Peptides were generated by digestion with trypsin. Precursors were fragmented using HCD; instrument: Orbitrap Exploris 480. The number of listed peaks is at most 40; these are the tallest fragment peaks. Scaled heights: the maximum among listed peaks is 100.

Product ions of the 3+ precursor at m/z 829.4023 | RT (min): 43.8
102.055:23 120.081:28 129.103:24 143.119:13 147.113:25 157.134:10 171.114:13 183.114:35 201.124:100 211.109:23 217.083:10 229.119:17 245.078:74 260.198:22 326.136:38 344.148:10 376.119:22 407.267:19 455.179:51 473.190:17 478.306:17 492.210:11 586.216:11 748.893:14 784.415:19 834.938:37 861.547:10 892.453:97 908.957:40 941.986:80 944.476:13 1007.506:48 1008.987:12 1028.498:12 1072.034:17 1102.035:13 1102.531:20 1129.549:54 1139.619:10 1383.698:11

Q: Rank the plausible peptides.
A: EVDEMVDTALEDYDRQVAFLK, probability 99%

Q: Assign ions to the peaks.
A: 102.055 (a1), 120.081 (F immonium), 129.103 (y1-18), 143.119 (internal-VA-28), 147.113 (y1), 171.114 (internal-VA), 201.124 (a2), 211.109 (b2-18), 217.083 (internal-DT), 229.119 (b2), 245.078 (internal-DE), 260.198 (y2), 326.136 (b3-18), 344.148 (b3), 376.119 (internal-DEM), 407.267 (y3), 455.179 (b4-18), 473.190 (b4), 478.306 (y4), 586.216 (b5-18), 748.893 (y12^2+), 784.415 (y13^2+), 834.938 (y14^2+), 892.453 (y15^2+), 941.986 (y16^2+), 1007.506 (y17^2+), 1072.034 (y18^2+), 1129.549 (y19^2+), 1139.619 (y9), 1383.698 (y11)

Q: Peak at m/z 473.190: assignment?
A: The peak at m/z 473.190 comes from b4, that is, the first 4 residues (EVDE), charge 1+.